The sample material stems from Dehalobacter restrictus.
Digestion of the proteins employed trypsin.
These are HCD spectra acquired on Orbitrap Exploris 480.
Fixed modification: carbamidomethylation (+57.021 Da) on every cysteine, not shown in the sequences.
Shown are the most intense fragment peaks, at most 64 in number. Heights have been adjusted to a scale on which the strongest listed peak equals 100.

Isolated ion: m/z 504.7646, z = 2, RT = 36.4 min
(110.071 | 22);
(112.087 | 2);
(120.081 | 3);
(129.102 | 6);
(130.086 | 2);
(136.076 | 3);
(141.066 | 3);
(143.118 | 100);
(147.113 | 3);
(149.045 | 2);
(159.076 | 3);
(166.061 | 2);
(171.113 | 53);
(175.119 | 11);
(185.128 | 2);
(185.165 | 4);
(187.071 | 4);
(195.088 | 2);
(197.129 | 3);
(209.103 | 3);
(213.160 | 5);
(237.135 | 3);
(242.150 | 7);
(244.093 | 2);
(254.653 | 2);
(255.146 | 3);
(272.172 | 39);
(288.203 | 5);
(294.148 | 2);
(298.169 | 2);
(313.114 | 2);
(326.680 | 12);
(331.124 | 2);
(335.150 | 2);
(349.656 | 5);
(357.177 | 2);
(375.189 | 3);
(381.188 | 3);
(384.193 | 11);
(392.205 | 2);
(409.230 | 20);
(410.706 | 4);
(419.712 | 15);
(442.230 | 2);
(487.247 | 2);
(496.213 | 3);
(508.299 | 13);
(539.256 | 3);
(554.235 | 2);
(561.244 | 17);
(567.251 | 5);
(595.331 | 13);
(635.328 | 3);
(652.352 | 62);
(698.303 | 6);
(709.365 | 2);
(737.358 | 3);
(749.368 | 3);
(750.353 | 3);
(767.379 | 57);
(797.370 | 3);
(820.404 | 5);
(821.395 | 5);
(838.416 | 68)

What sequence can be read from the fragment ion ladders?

The precursor m/z of 504.7646 at charge 2+ translates to a neutral mass of 1007.515 Da.

Series: y; read from: C-terminus; start: water plus a proton (19.018):
y1 175.119: +156.101 = R
y2 272.172: +97.053 = P
y3 409.230: +137.058 = H
y4 508.299: +99.069 = V
y5 595.331: +87.032 = S
y6 652.352: +57.021 = G
y7 767.379: +115.027 = D
y8 838.416: +71.037 = A
How far from the last y ion to MH+? 170.11 = a gap (could be A + V, or G + L/I, in either order)

b series (read from the N-terminus; start 1.007, a proton):
b2 171.113: +170.106 = a gap (could be A + V, or G + L/I, in either order)
b3 242.150: +71.037 = A
b4 357.177: +115.027 = D
b ion 737.358: +380.181 = a gap, not read here
Between the last b ion and the whole peptide (MH+ - H2O): 253.15 = a gap (could be P + R, in either order)

What the steps support is <170.106>ADGSVHPR; they leave the rest open.

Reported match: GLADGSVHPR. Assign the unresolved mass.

Gap 170.106 -> GL (170.106)
Peptide mass: 1007.515 Da (calculated).

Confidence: confident, 99%
Peak annotations: a2 (143.118), y8 (838.416), y6 (652.352), y7 (767.379), b2 (171.113), y2 (272.172), imm. H (110.071), y3 (409.230), y8++ (419.712), y4 (508.299), y5 (595.331), y6++ (326.680), y7++ (384.193), y1 (175.119), b3 (242.150), y8-H2O (820.404), y8-NH3 (821.395), int(AD) (187.071), y8-H2O++ (410.706), y7-NH3 (750.353), int(GSVH) (381.188), y2-NH3 (255.146), y7-H2O (749.368), y7-H2O++ (375.189), b8 (737.358), int(AD-CO) (159.076), y6-NH3 (635.328), int(VH) (237.135), y5++ (298.169), b4 (357.177), a8 (709.365), int(LA) (185.128), int(ADG) (244.093), y3-NH3 (392.205), imm. R-NH3 (112.087), int(ADGS) (331.124)